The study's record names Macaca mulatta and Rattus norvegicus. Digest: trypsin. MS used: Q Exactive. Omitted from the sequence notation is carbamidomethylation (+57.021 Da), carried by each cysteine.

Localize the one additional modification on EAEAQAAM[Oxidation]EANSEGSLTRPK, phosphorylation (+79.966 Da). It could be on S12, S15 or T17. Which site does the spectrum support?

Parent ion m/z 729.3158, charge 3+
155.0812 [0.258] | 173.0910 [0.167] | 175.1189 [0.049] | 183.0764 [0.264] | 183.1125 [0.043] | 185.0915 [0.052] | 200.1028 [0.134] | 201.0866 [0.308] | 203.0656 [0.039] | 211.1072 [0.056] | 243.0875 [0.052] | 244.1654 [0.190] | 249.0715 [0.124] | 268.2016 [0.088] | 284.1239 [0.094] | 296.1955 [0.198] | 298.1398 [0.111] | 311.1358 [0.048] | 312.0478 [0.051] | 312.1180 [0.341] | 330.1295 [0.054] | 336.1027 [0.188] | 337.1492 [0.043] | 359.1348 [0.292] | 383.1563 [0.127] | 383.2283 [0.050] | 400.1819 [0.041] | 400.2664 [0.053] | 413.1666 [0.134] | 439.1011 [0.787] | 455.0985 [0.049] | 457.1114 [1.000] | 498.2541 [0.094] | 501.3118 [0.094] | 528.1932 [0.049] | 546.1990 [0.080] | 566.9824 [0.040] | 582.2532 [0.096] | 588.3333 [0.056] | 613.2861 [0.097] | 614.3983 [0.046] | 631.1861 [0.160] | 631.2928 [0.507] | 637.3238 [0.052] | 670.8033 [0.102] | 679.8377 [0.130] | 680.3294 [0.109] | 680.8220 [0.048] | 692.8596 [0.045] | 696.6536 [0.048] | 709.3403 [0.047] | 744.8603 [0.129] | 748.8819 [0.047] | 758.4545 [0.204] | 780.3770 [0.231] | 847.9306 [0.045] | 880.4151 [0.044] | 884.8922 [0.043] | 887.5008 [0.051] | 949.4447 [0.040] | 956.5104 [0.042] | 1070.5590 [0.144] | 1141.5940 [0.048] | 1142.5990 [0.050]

A fit to y7+ at 758.4545 and y8+ at 887.5008 is obtained with S12 and not with S15. The modification must be on S12, not on T17, to fit y4+ at 501.3118, y7+ at 758.4545 and y8+ at 887.5008. S12 carries the modification: EAEAQAAM[Oxidation]EANS[Phospho]EGSLTRPK.

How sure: 90%
Labelled peaks: a2+ = 173.0910, b2-H2O+ = 183.0764, b2+ = 201.0866, y2+ = 244.1654, b3-H2O+ = 312.1180, b3+ = 330.1295, b4-H2O+ = 383.1563, int(AEAQ) = 400.1819, y3+ = 400.2664, y4+ = 501.3118, b6-H2O+ = 582.2532, y5+ = 614.3983, precursor-H3PO4+++ = 696.6536, y13-H3PO4++ = 709.3403, y14-H3PO4++ = 744.8603, y7+ = 758.4545, y15-H3PO4++ = 780.3770, y8+ = 887.5008, y9-H3PO4+ = 956.5104, y10-H3PO4+ = 1070.5590, y11-H3PO4+ = 1141.5940, y11-H3PO4+ isotope = 1142.5990